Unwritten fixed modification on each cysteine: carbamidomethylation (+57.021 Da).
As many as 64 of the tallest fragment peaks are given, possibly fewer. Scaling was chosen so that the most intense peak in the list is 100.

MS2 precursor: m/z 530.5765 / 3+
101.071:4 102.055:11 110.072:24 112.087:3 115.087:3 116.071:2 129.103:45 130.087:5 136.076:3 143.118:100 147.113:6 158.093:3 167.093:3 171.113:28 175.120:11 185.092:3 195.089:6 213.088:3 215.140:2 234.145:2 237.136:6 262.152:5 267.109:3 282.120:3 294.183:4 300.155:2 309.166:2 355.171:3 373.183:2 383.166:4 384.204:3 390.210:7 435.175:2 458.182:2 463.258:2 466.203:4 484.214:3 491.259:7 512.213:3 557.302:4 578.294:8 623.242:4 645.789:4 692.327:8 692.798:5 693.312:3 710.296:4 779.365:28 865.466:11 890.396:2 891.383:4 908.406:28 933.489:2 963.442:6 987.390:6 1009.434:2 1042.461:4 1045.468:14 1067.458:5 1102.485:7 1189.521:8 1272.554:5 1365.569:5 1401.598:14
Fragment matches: {"175.120": "y1", "262.152": "y2", "390.210": "y3", "491.259": "y4", "578.294": "y5", "692.327": "y6", "779.365": "y7", "908.406": "y8", "1045.468": "y9", "1102.485": "y10", "1189.521": "y11", "645.789": "y12++", "171.113": "b2", "300.155": "b3", "158.093": "y1-NH3", "373.183": "y3-NH3", "890.396": "y8-H2O", "891.383": "y8-NH3", "1272.554": "y12-H2O", "1401.598": "y13-H2O", "143.118": "a2", "167.093": "int. GH-CO", "195.089": "int. GH", "267.109": "int. HE", "282.120": "int. SGH", "383.166": "int. TSGH", "101.071": "Q immonium", "102.055": "E immonium", "110.072": "H immonium", "112.087": "R-NH3 immonium"}
Leading candidate: GLETSGHESNSTQSR
Certainty: 99%
Molecular formula: C61H100N22O28 | Monoisotopic mass: 1588.7077 Da | Error: -0.0 ppm | Bond coverage: 13 of 14 | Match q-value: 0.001 | Source protein: Filaggrin-2 (FLG2, Q5D862) | Residues: 243-257 | Taxon: Homo sapiens | Peptide ends: one end was not made by the enzyme

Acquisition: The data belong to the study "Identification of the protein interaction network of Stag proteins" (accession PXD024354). Organism(s): Homo sapiens. Experimental condition: strain: HCT116 RAD21-mAID-mClover OsTIR1; material: chromatin-bound protein immunoprecipitate. The digestion used trypsin. MS/MS acquired on Q Exactive. Fragment m/z values are singly charged equivalents where a charge could be assigned, and as recorded otherwise.